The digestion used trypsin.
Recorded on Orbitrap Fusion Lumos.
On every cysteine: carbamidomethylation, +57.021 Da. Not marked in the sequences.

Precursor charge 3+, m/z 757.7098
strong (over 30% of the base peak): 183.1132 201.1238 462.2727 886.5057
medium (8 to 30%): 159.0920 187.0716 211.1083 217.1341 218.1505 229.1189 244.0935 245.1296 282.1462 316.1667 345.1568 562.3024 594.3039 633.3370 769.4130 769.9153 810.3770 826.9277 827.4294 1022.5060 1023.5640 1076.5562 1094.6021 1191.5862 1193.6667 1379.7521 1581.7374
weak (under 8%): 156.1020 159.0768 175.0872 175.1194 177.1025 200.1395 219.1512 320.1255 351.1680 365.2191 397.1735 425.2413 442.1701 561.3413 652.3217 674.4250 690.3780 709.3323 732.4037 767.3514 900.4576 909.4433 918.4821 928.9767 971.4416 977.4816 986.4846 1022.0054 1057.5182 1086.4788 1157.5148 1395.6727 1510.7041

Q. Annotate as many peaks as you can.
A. y2 at 218.1505 | y3 at 365.2191 | y3^2 at 183.1132 | y4 at 462.2727 | y5 at 561.3413 | y6 at 674.4250 | y8 at 886.5057 | y9 at 1023.5640 | y10 at 1094.6021 | y11 at 1193.6667 | y12 at 1379.7521 | y12^2 at 690.3780 | y14^2 at 769.4130 | y15^2 at 826.9277 | y16^2 at 900.4576 | y17^2 at 928.9767 | y18^2 at 986.4846 | y19^2 at 1022.0054 | b2 at 229.1189 | y2-H2O at 200.1395 | y18-H2O^2 at 977.4816 | b2-H2O at 211.1083 | b3-H2O at 282.1462 | b4-H2O at 397.1735 | a2 at 201.1238 | int. GT at 159.0768 | int. AD at 187.0716 | int. PF-CO at 217.1341 | int. ADG at 244.0935 | int. PF at 245.1296 | int. PFA at 316.1667 | int. DGF at 320.1255 | int. GTW at 345.1568 | int. PDLV at 425.2413 | Imm-W at 159.0920 | y2 M+1 at 219.1512 | y14^2 M+1 at 769.9153 | y15^2 M+1 at 827.4294 | y19^2 M+1 at 1022.5060

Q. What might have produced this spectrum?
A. EVADGFDGTWVAHPDLVPFAK
Chance of being right: 99%

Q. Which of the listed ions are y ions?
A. y2, y3, y4, y5, y6, y8, y9, y10, y11, y12, y14, y15, y16, y17, y18 and y19.